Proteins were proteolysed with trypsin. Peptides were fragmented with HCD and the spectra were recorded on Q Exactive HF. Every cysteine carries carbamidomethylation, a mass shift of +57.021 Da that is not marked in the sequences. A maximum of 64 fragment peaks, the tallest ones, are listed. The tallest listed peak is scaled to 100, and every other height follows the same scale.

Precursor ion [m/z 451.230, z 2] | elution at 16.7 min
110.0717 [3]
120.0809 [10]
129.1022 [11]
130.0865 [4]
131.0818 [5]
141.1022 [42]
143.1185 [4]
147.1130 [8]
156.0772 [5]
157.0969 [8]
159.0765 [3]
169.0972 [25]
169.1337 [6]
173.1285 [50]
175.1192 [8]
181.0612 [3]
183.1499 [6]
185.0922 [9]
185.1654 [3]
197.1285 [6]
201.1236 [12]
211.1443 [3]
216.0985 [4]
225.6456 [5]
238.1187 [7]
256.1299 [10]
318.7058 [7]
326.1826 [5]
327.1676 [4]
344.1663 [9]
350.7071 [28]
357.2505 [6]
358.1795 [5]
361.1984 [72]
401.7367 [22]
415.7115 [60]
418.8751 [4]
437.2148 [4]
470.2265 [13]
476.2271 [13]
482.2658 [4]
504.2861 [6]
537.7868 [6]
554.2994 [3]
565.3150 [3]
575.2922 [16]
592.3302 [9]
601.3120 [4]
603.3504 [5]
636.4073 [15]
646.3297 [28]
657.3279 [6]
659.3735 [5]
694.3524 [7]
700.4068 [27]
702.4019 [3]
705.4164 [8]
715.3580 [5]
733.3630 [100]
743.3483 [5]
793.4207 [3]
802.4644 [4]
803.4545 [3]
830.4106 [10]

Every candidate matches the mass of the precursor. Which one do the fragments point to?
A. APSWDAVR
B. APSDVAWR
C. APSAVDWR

Best fit: C
The matched b and y ions number 7 for A, 9 for B and 11 for C.

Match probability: 99%
Peak assignments: 175.1192 y1, 361.1984 y2, 476.2271 y3, 575.2922 y4, 646.3297 y5, 733.3630 y6, 830.4106 y7, 415.7115 y7^2, 169.0972 b2, 256.1299 b3, 327.1676 b4, 344.1663 y2-NH3, 715.3580 y6-H2O, 358.1795 y6-H2O^2, 238.1187 b3-H2O, 141.1022 a2, 131.0818 int(SA-CO), 157.0969 int(PS-CO), 159.0765 int(SA), 185.0922 int(PS), 470.2265 int(PSAVD)